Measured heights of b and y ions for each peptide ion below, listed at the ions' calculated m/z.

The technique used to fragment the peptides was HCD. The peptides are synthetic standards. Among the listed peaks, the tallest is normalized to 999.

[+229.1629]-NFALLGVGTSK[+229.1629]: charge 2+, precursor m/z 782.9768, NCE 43
344.213	699	b1
376.276	250	y1
491.282	629	b2
562.319	999	b3
564.355	110	y3
621.377	350	y4
675.403	559	b4
720.445	100	y5
777.467	330	y6
788.487	220	b5
845.508	240	b6
890.551	160	y7
944.577	50	b7
1001.598	20	b8
1003.635	60	y8
1074.672	40	y9
1221.740	20	y10

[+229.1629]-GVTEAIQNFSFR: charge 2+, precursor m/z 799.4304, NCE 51
175.119	430	y1
287.192	569	b1
322.187	80	y2
386.260	320	b2
409.219	50	y3
487.308	300	b3
556.288	40	y4
616.350	999	b4
670.331	20	y5
687.387	569	b5
798.389	10	y6
800.472	80	b6
928.530	20	b7
982.510	20	y8

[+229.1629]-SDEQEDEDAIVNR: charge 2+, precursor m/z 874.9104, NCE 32
175.119	260	y1
289.162	70	y2
317.202	110	b1
388.230	90	y3
432.229	450	b2
501.314	50	y4
561.272	180	b3
572.352	999	y5
687.378	130	y6
689.330	150	b4
816.421	440	y7
818.373	180	b5
931.448	130	y8
933.400	450	b6
1060.491	70	y9
1062.443	110	b7
1177.469	649	b8
1188.549	120	y10
1248.507	280	b9
1317.592	230	y11
1361.591	160	b10
1432.619	80	y12
1460.659	80	b11
1574.702	100	b12

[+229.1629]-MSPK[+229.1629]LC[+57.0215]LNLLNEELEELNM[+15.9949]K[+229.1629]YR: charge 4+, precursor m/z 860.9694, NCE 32
701.901	500	b8 2+
758.443	999	b9 2+
814.985	500	b10 2+
1001.049	999	b13 2+

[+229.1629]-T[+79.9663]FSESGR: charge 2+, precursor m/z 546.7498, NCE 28
175.119	270	y1
232.140	90	y2
319.172	999	y3
411.184	769	b1
448.215	150	y4
535.247	270	y5
558.253	90	b2
645.285	100	b3
682.315	779	y6
774.327	340	b4
918.381	80	b6